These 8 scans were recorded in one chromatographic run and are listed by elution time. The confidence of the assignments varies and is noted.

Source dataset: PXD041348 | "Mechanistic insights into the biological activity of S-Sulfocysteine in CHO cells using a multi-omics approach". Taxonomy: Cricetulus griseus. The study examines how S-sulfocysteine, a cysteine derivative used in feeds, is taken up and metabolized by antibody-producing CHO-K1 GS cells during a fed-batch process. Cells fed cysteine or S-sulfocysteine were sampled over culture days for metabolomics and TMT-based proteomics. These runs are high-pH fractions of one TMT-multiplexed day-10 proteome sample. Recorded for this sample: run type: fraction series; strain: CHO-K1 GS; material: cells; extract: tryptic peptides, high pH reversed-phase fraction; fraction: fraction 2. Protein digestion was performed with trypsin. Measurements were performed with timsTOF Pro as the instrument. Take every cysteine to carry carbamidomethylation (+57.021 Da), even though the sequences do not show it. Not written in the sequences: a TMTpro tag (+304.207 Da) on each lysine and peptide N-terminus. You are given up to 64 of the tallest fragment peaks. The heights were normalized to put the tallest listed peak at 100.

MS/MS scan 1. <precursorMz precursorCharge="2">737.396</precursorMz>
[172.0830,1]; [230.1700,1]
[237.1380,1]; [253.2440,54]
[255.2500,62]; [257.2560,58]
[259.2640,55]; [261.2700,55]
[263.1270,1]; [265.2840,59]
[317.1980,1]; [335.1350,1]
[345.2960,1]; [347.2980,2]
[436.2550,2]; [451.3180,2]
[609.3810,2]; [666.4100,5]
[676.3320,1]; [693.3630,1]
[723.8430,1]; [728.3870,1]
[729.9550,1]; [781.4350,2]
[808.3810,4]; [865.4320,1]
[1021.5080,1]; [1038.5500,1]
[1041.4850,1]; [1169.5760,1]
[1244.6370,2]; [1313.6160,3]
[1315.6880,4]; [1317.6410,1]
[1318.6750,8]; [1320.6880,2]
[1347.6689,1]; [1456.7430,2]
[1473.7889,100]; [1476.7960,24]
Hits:
1. MQEN(deam)GTGK (fair, 80%)
2. anything else (speculative, 20%)
Peak assignments: y1 = 451.3180, y3 = 609.3810, y4 = 666.4100, y5 = 781.4350, y7 = 1038.5500, b1 = 436.2550, b3 = 693.3630, b4 = 808.3810, y7-NH3 = 1021.5080, b3-NH3 = 676.3320, prec-H2O++ = 728.3870, prec = 1473.7889

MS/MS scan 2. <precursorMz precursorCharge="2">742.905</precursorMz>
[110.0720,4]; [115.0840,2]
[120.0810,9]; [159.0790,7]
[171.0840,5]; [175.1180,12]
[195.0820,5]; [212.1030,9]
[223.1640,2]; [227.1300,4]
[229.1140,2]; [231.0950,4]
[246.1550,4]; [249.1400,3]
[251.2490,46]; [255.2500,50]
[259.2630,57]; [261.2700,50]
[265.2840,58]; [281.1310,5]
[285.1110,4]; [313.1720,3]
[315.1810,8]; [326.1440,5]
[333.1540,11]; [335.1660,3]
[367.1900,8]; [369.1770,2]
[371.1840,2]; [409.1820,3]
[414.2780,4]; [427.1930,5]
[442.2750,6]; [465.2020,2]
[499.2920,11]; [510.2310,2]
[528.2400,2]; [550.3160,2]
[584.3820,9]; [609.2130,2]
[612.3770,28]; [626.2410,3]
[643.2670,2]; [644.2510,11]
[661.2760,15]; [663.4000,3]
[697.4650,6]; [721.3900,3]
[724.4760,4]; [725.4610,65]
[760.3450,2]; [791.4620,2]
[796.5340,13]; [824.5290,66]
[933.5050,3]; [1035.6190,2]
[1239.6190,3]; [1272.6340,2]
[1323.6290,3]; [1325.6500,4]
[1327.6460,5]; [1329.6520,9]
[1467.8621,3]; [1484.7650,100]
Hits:
1. HGLLVPNNTTD (firm, 99%)
Intensity explained: 33%
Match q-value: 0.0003
Peak assignments: y6 = 661.2760, y7 = 760.3450, b1 = 442.2750, b2 = 499.2920, b3 = 612.3770, b4 = 725.4610, b5 = 824.5290, b7 = 1035.6190, y6-H2O = 643.2670, y6-NH3 = 644.2510, a1 = 414.2780, a3 = 584.3820, a4 = 697.4650, a5 = 796.5340, internal PNN = 326.1440, internal PNNT = 427.1930, internal PNNTT = 528.2400, immonium H = 110.0720

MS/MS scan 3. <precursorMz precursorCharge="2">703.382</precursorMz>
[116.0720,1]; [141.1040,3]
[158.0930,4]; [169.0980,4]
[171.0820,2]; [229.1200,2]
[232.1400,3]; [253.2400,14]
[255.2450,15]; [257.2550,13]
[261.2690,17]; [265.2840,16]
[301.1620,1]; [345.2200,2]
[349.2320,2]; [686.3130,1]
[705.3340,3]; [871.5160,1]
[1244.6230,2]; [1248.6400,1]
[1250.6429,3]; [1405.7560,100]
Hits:
1. GLLDPATSDGR (tentative, 60%)
2. anything else (tentative, 40%)
Peak assignments: y2 = 232.1400, b6 = 871.5160, y1-NH3 = 158.0930, y7-NH3 = 686.3130, prec = 1405.7560

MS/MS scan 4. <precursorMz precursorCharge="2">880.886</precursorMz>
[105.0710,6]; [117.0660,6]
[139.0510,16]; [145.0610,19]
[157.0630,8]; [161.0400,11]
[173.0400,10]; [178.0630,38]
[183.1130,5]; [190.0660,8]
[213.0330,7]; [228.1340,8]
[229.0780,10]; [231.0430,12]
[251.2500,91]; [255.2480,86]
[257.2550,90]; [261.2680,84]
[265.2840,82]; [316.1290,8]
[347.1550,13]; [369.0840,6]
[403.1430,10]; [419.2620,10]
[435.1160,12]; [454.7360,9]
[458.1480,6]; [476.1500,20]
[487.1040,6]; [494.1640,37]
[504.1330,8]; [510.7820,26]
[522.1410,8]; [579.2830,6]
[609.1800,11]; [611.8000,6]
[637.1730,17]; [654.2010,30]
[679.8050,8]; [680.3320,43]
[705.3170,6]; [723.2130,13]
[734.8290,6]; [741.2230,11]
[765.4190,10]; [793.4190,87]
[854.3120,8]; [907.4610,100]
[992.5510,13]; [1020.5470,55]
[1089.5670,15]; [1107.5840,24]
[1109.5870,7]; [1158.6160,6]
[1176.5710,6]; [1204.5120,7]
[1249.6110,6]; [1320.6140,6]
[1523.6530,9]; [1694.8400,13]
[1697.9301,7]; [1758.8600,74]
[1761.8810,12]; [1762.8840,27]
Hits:
1. NCTLNLSCCGGSN (firm, 99%)
Intensity explained: 37%
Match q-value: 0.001
Peak assignments: y5 = 494.1640, y6 = 654.2010, y7 = 741.2230, y8 = 854.3120, b1 = 419.2620, b2 = 579.2830, b3 = 680.3320, b4 = 793.4190, b5 = 907.4610, b6 = 1020.5470, b7 = 1107.5840, y4-H2O = 316.1290, y5-H2O = 476.1500, y6-NH3 = 637.1730, y7-H2O = 723.2130, b7-H2O = 1089.5670, b8-H2O = 1249.6110, b11-H2O = 1523.6530, a4 = 765.4190, a6 = 992.5510

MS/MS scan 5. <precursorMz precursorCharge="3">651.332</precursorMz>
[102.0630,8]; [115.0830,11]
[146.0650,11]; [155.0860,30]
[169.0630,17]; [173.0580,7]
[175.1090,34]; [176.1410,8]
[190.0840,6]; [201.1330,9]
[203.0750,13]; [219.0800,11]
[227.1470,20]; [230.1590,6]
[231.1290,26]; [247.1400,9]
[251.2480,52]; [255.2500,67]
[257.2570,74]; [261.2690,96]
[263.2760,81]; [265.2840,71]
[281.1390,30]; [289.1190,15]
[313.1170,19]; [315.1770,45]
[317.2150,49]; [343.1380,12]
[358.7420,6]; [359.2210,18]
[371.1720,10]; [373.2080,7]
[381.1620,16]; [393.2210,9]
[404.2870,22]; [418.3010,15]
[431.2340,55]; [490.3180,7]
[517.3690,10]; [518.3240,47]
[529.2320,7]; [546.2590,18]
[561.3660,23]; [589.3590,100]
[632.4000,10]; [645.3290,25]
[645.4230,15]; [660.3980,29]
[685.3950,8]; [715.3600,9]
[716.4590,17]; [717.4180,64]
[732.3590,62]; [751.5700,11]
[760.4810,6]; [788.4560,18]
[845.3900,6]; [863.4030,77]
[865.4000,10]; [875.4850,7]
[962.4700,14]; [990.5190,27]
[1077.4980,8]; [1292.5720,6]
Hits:
1. VNAAGASDVMSVN(deam)GQAR (firm, 98%)
Intensity explained: 38%
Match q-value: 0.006
Peak assignments: y4 = 431.2340, y5 = 546.2590, y6 = 645.3290, y7 = 732.3590, y8 = 863.4030, y9 = 962.4700, y10 = 1077.4980, y13 = 1292.5720, b1 = 404.2870, b2 = 518.3240, b3 = 589.3590, b4 = 660.3980, b5 = 717.4180, b6 = 788.4560, b7 = 875.4850, b8 = 990.5190, y5-NH3 = 529.2320, y8-H2O = 845.3900, a3 = 561.3660, a4 = 632.4000

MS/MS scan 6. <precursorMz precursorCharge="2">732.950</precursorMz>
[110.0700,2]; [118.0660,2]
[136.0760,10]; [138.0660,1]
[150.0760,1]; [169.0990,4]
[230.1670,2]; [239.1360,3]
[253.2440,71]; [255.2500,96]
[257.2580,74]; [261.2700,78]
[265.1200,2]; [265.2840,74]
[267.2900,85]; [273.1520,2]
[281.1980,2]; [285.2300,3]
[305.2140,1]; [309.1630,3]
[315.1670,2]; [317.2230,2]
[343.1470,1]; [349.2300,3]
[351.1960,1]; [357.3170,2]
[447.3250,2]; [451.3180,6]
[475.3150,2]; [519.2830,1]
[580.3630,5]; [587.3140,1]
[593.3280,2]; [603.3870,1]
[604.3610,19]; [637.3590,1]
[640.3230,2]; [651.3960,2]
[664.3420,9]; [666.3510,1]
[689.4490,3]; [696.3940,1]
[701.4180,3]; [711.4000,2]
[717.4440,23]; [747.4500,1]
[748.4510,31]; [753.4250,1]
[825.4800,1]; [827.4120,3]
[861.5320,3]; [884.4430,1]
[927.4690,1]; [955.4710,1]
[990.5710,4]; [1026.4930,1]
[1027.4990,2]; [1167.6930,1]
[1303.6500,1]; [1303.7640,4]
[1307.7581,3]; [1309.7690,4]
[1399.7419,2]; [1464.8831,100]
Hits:
1. GIEIPAEK (good, 90%)
Intensity explained: 26%
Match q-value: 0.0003
Peak assignments: y1 = 451.3180, y2 = 580.3630, y3 = 651.3960, y4 = 748.4510, y5 = 861.5320, y6 = 990.5710, b2 = 475.3150, b3 = 604.3610, b4 = 717.4440, a2 = 447.3250, a4 = 689.4490, prec = 1464.8831, cleaved tag = 305.2140

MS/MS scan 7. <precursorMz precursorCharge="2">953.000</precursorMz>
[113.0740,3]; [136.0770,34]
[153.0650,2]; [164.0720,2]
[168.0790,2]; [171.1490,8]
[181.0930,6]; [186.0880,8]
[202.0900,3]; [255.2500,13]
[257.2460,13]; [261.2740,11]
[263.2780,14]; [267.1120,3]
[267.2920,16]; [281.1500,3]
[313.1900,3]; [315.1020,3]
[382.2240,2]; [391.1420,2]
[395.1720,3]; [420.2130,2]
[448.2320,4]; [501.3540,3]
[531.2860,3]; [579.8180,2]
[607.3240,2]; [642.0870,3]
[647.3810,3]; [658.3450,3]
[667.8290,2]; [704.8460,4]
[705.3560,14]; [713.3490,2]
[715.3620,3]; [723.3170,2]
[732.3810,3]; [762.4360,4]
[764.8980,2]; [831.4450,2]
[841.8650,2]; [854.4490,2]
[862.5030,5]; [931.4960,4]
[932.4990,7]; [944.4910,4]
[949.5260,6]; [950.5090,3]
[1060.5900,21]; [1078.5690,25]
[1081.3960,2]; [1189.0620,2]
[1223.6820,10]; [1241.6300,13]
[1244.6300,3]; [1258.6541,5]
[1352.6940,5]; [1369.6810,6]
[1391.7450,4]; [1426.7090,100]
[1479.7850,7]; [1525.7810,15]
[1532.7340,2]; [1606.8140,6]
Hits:
1. ITENTSQYQGVVVY (firm, 99%)
Intensity explained: 47%
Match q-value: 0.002
Peak assignments: y2 = 281.1500, b4 = 762.4360, b6 = 950.5090, b7 = 1078.5690, b8 = 1241.6300, b9 = 1369.6810, b10 = 1426.7090, b11 = 1525.7810, y1-H2O = 164.0720, b6-H2O = 932.4990, prec-NH3++ = 944.4910, internal QG = 186.0880, immonium Y = 136.0770

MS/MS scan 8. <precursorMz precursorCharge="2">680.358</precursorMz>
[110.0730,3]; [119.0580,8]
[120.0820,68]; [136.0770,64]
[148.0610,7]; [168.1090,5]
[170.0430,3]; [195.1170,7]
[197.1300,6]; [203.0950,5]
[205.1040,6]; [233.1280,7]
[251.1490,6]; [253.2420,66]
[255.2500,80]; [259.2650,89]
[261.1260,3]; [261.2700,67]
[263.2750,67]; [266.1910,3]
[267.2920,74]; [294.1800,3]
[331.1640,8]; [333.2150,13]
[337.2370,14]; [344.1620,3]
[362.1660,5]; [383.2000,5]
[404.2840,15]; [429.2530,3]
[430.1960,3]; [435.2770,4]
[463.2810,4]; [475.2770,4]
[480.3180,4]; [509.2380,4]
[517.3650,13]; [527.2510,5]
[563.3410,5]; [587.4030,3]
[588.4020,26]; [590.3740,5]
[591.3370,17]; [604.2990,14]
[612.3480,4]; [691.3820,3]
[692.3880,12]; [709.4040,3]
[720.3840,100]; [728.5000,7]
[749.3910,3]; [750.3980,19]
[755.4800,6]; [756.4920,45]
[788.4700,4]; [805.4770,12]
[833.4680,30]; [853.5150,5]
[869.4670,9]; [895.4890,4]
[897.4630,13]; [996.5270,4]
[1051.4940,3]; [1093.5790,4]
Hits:
1. TGQEIPYTF (firm, 99%)
Intensity explained: 30%
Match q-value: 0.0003
Peak assignments: y3 = 430.1960, y4 = 527.2510, b2 = 463.2810, b3 = 591.3370, b4 = 720.3840, b5 = 833.4680, b7 = 1093.5790, y4-H2O = 509.2380, a3 = 563.3410, a4 = 692.3880, a5 = 805.4770, immonium F = 120.0820, immonium Y = 136.0770